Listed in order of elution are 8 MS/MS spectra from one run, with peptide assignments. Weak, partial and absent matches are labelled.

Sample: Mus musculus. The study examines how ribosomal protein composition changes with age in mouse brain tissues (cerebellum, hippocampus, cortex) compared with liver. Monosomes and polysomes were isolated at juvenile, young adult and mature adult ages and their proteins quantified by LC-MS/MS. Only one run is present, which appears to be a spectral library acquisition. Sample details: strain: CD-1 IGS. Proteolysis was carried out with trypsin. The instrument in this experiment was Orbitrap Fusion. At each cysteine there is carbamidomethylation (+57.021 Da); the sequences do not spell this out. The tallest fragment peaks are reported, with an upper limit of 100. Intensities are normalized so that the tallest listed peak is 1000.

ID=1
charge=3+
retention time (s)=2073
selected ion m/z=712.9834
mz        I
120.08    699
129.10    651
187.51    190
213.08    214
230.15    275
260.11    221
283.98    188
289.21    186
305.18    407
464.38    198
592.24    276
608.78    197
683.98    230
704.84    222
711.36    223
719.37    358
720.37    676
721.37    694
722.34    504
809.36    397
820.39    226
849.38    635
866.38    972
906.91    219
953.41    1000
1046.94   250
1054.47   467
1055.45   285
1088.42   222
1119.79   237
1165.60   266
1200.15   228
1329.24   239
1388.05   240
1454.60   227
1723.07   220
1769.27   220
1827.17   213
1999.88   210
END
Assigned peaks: {"Imm-F": 120.08, "y1-H2O": 129.10, "b2": 230.15, "y3": 305.18, "y7": 722.34, "y8": 809.36, "b8": 849.38, "y9": 866.38, "y10": 953.41, "y11": 1054.47}
Call: TKSCSGVEFSTSGSSNTDTGK
Chance of being right: 90%

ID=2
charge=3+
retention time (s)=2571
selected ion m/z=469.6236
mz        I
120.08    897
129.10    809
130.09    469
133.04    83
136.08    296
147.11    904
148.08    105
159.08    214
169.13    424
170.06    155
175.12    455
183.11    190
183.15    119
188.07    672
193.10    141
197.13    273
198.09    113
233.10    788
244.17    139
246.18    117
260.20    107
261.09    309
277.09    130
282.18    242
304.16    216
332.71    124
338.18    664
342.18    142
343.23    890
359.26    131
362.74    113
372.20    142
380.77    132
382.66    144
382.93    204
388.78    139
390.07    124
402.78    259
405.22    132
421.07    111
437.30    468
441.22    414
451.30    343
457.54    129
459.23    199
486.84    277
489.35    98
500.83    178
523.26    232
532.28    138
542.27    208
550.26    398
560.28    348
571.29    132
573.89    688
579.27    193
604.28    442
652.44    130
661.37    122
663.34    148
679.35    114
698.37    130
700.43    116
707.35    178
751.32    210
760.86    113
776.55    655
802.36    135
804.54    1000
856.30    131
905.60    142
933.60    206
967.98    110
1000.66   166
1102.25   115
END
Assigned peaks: {"y1-H2O": 129.10, "y1-NH3": 130.09, "y1": 147.11, "a2": 233.10, "y2": 246.18, "b2": 261.09, "y3": 343.23, "y10+++": 382.93, "y10++": 573.89, "y6": 652.44}
Call: MEPLRKPLVPVK
Chance of being right: 90%
Another precursor seems to contribute: RTNSTFNQVVLK/3 at m/z 469.60, with y2 260.20, y3 359.26, b3 372.20, b4 459.23, b5 560.28, y6 700.43, b6 707.35

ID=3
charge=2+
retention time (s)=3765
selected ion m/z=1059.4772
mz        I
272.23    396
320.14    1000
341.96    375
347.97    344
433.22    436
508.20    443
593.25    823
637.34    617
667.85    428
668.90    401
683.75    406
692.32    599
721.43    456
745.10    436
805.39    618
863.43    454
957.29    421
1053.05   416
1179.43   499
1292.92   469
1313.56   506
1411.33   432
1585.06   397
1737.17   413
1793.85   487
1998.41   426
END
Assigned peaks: {"b3": 320.14, "b4": 433.22, "b5": 593.25, "y5": 637.34, "b6": 692.32, "b7": 805.39, "y11": 1313.56}
Call: (pyro)-QAHLCVLASNCDEPMYVK
Chance of being right: 90%

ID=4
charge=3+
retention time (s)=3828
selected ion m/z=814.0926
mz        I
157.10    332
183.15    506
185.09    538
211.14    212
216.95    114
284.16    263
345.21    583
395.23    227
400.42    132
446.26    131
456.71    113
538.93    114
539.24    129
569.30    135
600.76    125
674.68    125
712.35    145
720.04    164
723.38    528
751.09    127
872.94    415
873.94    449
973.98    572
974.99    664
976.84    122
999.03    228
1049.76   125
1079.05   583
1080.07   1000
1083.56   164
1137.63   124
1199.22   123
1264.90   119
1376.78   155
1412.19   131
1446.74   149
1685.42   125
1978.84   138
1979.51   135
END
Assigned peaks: {"a2": 157.10, "b2": 185.09, "b3": 284.16, "y3": 345.21, "y4": 446.26, "y12++": 723.38, "y15++": 872.94, "y17++": 973.98, "y19++": 1079.05}
Call: SPVPITTPSDPIDREIEFTPTK
Chance of being right: 90%

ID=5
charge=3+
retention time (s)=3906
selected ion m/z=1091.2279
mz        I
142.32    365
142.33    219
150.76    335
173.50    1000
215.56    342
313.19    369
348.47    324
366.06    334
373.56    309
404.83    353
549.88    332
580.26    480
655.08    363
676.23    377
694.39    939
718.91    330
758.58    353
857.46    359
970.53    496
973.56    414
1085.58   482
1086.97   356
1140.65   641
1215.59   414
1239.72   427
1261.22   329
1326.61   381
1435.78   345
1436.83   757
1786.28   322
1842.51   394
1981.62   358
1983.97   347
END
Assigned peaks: {"internal PSK": 313.19, "b5": 580.26, "y6": 694.39, "y7": 857.46, "y8": 970.53, "y18++": 973.56, "y10": 1140.65, "y11": 1239.72}
Call: (pyro)-QPIEEEASSKEDPTPSKPVVGIIYPPPEVR
Chance of being right: 60%

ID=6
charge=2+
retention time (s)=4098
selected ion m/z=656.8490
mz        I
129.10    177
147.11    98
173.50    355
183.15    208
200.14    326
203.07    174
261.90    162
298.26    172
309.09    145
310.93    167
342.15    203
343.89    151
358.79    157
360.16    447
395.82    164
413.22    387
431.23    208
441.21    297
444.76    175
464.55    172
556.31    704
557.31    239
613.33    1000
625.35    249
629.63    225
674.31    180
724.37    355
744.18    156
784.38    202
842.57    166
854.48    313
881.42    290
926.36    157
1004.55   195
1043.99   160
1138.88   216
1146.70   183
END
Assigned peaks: {"y1-H2O": 129.10, "y1": 147.11, "b3-H2O": 342.15, "b3": 360.16, "b4-H2O": 441.21, "y6": 556.31, "y7": 613.33, "y8-NH3": 724.37, "y9": 854.48}
Call: (pyro)-QFTVIQGPPGTGK
Chance of being right: 90%

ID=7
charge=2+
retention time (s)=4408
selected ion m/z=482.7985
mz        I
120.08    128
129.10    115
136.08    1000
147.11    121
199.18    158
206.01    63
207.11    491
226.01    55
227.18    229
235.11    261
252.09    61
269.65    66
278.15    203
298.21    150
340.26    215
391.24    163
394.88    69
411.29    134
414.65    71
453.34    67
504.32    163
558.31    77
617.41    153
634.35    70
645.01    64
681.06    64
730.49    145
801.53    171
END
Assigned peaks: {"y1-H2O": 129.10, "Imm-Y": 136.08, "y1": 147.11, "internal LL-CO": 199.18, "a2": 207.11, "internal LL": 227.18, "b2": 235.11, "y2": 278.15, "internal ALL": 298.21, "internal LLL": 340.26, "y3": 391.24, "internal ALLL": 411.29, "internal LLLL": 453.34, "y4": 504.32, "y5": 617.41, "y6": 730.49, "y7": 801.53}
Call: YALLLLMK
Chance of being right: 99%

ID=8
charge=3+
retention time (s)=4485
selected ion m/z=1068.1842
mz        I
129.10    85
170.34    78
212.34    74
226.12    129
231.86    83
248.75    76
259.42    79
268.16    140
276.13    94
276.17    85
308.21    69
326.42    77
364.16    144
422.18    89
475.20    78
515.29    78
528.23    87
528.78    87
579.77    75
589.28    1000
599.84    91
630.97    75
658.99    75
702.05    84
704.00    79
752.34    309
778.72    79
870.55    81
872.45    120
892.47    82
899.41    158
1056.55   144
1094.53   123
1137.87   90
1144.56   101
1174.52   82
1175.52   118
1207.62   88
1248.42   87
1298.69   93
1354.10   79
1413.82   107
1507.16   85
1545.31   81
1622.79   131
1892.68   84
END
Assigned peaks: {"y1-H2O": 129.10, "internal PQ": 226.12, "internal FQ": 276.13, "y3": 364.16, "y4-NH3": 475.20, "b5": 515.29, "b11++": 528.78, "y5": 589.28, "y6": 752.34, "b9": 872.45, "y7": 899.41, "b11": 1056.55, "y9": 1174.52, "y9 iso1": 1175.52, "b13": 1298.69}
Call: DLKGTSGNVALLELGCGTGANFQFYPQGCK
Chance of being right: 90%